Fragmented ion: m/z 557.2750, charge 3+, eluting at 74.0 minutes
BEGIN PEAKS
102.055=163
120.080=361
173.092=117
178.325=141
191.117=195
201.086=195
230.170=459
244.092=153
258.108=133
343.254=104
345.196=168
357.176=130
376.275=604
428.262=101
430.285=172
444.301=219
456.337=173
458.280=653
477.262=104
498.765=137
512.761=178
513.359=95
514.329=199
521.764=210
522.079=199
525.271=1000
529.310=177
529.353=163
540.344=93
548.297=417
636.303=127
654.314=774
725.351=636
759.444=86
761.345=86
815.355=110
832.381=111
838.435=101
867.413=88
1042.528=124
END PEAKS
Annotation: y1 +K(tmt) 376.275 | y2 +C(mmts) 525.271 | y3 +E 654.314 | y4 +A 725.351 | y5 +L 838.435 | b7 761.345 | b8 +A 832.381 | y3-18 636.303 | b8-17 815.355 | a2 191.117 | int EA-28 173.092 | int EA 201.086 | int NE 244.092 | int GEA 258.108 | int NEL 357.176 | immonium E 102.055 | immonium F 120.080 | tag ion 230.170
Call: AFNELGEALAEC(mmts)K(tmt)
Certainty: 99%
Mods: methylthio (MMTS) blocking on C12 and a TMT 6/10/11-plex tag on K13 | Molecular formula: C69[13C]4H117N16[15N]O23S2 | Monoisotopic mass: 1668.8054 Da | Intensity explained: 58% | Bond coverage: 6 of 12

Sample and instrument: The origin of the sample is Mus musculus. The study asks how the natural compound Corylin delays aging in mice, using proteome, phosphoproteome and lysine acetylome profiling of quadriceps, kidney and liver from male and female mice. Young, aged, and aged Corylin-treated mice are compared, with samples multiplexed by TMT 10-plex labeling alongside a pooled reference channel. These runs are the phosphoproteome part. The sample: strain: C57BL/6J; material: quadriceps muscle; extract: TiO2 phosphopeptide enrichment (acetyl-lysine flow-through); sex: female; mixed groups: young, aged, aged + Corylin, pooled reference. Digested with trypsin. Source instrument: Orbitrap Fusion Lumos.